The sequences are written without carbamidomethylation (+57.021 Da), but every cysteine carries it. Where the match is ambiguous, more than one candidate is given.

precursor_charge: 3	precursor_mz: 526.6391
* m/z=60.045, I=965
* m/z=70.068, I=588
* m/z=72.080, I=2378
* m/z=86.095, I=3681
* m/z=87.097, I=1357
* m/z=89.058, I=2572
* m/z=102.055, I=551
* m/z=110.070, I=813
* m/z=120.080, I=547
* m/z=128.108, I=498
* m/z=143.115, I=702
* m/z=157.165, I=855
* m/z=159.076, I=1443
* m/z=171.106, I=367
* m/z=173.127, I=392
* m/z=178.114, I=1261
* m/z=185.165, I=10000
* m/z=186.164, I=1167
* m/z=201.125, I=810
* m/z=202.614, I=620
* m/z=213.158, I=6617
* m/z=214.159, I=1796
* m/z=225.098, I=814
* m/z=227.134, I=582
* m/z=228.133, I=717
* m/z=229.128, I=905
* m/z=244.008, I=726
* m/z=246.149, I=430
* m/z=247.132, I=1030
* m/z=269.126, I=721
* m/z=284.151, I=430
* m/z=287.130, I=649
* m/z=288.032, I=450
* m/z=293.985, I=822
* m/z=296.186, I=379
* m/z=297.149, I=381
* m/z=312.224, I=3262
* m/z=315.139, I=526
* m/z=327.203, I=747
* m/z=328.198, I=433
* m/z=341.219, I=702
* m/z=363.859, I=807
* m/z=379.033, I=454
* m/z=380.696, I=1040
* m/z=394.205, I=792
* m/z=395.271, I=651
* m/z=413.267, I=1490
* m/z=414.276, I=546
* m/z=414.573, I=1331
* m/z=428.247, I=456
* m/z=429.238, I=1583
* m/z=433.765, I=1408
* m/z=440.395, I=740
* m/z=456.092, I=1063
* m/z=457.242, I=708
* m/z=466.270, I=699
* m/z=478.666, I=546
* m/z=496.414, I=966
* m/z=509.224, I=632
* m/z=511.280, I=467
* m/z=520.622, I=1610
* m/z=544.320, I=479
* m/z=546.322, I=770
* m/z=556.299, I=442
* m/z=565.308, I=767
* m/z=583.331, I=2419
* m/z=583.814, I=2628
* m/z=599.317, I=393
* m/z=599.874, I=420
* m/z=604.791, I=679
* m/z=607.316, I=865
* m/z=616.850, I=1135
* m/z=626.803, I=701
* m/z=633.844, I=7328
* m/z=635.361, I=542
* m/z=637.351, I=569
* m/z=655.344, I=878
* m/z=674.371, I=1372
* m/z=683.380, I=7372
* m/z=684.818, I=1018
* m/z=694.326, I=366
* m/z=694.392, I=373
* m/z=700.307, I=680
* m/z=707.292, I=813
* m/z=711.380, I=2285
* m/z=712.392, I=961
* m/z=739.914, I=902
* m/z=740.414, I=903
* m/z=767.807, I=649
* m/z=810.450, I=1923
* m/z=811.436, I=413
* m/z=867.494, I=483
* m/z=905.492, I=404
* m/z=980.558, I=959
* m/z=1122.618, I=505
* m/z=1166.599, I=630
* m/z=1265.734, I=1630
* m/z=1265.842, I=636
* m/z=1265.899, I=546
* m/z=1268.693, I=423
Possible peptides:
1. VLVTGGAGLVGSHLAAR - 0.90
Mods: none
Molecular formula: C69H120N22O20
Monoisotopic mass: 1576.9049 Da
Mass error: -6.0 ppm
Explained intensity: 51%
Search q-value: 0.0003
Protein: NAD-dependent epimerase/dehydratase family protein (galE, I3R3T7)
Protein positions: 10-26
Taxon: Haloferax mediterranei
Identified fragments: 185.165 [a2], 683.380 [y15²⁺], 633.844 [y14²⁺], 213.158 [b2], 86.095 [imm. L/I], 312.224 [b3], 583.331 [y13²⁺], 72.080 [imm. V], 711.380 [y7], 810.450 [y8], 413.267 [b4], 159.076 [int TG], 674.371 [y15-H2O²⁺], 60.045 [imm. S], 980.558 [y10], 229.128 [y2-NH3], 740.414 [y16²⁺ 13C], 739.914 [y16²⁺], 225.098 [int SH], 110.070 [imm. H], 327.203 [int GLVG], 395.271 [b4-H2O], 287.130 [int TGGA], 637.351 [b8-H2O], 246.149 [y2]

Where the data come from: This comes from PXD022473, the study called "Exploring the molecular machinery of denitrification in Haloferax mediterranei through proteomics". The sample comes from Haloferax mediterranei ATCC 33500. The digesting enzyme was trypsin. Fragmentation used: CID.